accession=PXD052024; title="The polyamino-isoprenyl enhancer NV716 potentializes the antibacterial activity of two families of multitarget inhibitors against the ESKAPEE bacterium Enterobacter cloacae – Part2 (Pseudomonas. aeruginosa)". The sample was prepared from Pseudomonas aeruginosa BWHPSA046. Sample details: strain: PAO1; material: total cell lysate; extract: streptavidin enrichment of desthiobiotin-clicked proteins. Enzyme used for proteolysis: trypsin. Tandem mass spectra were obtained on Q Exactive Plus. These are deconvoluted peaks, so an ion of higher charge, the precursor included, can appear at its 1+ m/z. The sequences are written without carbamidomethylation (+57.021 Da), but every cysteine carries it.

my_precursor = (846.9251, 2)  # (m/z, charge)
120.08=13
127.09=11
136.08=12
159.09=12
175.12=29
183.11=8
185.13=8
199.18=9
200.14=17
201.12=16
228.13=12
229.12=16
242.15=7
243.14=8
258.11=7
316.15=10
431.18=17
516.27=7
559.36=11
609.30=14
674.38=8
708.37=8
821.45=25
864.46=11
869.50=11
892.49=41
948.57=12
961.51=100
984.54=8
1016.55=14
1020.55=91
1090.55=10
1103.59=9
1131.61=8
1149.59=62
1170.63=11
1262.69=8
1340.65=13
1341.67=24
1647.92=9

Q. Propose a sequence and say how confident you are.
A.
- LDSDLEGAAFDTLAVR	firm, 99%

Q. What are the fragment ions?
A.
m/z 120.08: F immonium
m/z 175.12: y1
m/z 185.13: LA internal
m/z 201.12: a2
m/z 229.12: b2
m/z 243.14: LE internal
m/z 258.11: EGA internal
m/z 316.15: b3
m/z 431.18: b4
m/z 559.36: y5
m/z 674.38: y6
m/z 821.45: y7
m/z 892.49: y8
m/z 1020.55: y10
m/z 1149.59: y11

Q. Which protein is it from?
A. O-succinylhomoserine sulfhydrylase (metZ, P55218), residues 10 to 25.

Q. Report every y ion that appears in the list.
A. y1, y5, y6, y7, y8, y10 and y11.

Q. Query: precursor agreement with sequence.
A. By calculation the m/z is 846.9256, which means an error of -0.6 ppm.